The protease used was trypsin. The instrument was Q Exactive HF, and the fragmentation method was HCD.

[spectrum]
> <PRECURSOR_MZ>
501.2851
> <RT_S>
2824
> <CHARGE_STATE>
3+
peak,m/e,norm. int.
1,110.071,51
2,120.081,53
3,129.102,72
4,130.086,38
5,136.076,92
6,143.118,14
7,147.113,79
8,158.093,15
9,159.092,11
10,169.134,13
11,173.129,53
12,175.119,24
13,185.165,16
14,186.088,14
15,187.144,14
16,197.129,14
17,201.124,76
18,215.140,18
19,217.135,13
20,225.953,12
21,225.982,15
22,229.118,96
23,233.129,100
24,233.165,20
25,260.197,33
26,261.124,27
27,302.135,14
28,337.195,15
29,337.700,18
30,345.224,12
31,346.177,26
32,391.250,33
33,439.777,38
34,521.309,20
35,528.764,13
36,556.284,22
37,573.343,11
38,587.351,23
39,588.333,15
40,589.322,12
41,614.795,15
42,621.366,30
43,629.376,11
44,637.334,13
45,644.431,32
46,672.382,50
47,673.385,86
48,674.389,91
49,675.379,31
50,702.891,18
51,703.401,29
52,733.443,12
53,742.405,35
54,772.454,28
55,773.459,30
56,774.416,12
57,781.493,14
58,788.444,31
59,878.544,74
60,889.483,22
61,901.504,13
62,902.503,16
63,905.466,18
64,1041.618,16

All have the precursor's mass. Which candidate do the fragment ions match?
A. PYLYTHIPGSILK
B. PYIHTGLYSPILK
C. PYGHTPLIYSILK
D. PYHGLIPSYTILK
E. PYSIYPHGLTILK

(E)
Ion types: b and y; matched: 6 for A, 6 for B, 6 for C, 6 for D and 13 for E.

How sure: near certain
Fragment assignments: 147.11 [y1], 260.20 [y2], 187.14 [y3²⁺], 644.43 [y6], 781.49 [y7], 391.25 [y7²⁺], 878.54 [y8], 439.78 [y8²⁺], 1041.62 [y9], 521.31 [y9²⁺], 621.37 [y11²⁺], 702.89 [y12²⁺], 261.12 [b2], 129.10 [y1-H2O], 130.09 [y1-NH3], 556.28 [b10-H2O²⁺], 233.13 [a2], 110.07 [imm(H)], 136.08 [imm(Y)]